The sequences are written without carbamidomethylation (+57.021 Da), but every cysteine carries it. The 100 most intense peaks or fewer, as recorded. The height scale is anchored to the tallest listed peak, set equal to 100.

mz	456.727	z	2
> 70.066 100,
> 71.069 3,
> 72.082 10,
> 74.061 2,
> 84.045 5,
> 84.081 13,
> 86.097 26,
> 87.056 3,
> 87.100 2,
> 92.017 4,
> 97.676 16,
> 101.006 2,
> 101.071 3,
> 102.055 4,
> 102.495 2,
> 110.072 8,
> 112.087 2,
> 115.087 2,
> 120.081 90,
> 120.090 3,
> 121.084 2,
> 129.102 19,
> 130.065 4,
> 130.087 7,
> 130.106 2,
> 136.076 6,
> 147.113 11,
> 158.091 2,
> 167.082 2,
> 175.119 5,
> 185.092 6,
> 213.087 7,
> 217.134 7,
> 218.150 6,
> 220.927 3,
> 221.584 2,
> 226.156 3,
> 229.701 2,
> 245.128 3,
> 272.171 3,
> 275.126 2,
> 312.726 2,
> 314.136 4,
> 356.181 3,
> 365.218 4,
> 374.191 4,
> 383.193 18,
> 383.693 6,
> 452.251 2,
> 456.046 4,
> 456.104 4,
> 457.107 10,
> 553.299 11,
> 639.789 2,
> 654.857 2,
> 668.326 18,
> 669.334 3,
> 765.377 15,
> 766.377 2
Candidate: FPDTSFAK [confident]
PTMs: none
Elemental formula: C43H61N9O13
Matched intensity: 71%
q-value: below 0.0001
Taxon: Leishmania tarentolae
Order not fixed by the main ion series: none
Interpreted peaks:
70.066: immonium P
120.081: immonium F
129.102: y1-H2O+
668.326: y6+
383.193: y7++
765.377: y7+
84.081: immonium K-NH3
147.113: y1+
553.299: y5+
130.087: y1-NH3+
213.087: PD internal
217.134: a2+
383.693: y7++ iso1
218.150: y2+
185.092: PD-CO internal
314.136: PDT internal
374.191: y7-H2O++
365.218: y3+
71.069: immonium P iso1
245.128: b2+
669.334: y6+ iso1
74.061: immonium T
452.251: y4+
130.106: y1-H2O+ iso1
121.084: immonium F iso1
766.377: y7+ iso1

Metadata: Organisms in this study: Leishmania tarentolae and Trypanosoma cruzi cruzi. Proteins were cut into peptides with trypsin. The instrument in this experiment was Q Exactive; ions were fragmented by HCD.